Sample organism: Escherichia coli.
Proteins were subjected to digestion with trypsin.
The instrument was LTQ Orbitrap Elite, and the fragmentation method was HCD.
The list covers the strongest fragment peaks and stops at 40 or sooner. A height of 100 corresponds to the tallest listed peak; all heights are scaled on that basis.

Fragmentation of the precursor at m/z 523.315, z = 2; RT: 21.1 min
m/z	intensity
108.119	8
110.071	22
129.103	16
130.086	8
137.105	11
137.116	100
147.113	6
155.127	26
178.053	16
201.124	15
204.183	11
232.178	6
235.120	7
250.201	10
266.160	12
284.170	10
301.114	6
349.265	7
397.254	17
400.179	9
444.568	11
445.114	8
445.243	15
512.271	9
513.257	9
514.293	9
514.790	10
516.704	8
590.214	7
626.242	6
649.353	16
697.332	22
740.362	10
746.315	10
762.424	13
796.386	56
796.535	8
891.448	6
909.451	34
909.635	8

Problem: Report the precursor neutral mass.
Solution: In daltons, 1044.615, from (m/z − 1.00728) × 2.

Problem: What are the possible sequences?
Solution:
1. K(+8)LVNADIEK(+8), probability 99%

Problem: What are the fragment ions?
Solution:
y1-18: 137.116
y1: 155.127
b2: 250.201
y2-18: 266.160
y2: 284.170
int NAD: 301.114
b3: 349.265
y3: 397.254
int VNAD: 400.179
y4: 512.271
precursor-17^2: 514.790

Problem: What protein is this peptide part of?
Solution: Protein YcgL (ycgL, P0AB45), residues 62 to 70.

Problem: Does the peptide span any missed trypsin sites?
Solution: No, none.

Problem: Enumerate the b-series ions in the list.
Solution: b2 and b3.

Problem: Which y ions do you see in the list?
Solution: y1, y2, y3 and y4.